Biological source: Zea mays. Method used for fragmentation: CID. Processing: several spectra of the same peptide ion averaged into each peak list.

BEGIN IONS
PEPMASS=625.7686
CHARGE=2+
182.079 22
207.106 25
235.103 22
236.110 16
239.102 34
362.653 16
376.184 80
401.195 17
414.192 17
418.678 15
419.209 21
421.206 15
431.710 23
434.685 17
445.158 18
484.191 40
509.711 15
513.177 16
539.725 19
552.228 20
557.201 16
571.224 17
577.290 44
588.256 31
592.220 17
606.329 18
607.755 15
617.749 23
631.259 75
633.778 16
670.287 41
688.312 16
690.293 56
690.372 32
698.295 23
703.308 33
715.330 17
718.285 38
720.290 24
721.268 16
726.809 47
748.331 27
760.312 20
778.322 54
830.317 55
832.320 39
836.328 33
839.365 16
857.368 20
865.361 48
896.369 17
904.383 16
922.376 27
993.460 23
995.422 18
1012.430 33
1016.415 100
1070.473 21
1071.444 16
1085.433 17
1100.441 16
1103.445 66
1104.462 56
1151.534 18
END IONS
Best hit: FSSVC[Carbamidomethyl]HFFGY
Posterior probability: 0.99
Could also be: none in contention
Modifications: carbamidomethylation on C5
Monoisotopic mass: 1249.5226 Da
Share of listed intensity explained: 39%
Backbone bonds with an ion: 8 of 9
Residues the ladder does not order: S3-V4
Marked peaks: 182.079 (y1), 207.106 (a2), 235.103 (b2), 239.102 (y2), 421.206 (b4), 445.158 (C[Carbamidomethyl]HF internal), 484.191 (SVC[Carbamidomethyl]H internal), 552.228 (y9 2+), 592.220 (C[Carbamidomethyl]HFF internal), 670.287 (y5), 690.293 (a6), 718.285 (b6), 830.317 (y6), 865.361 (b7), 1012.430 (b8), 1016.415 (y8), 1085.433 (y9-H2O), 1103.445 (y9), 1104.462 (y9 isotope)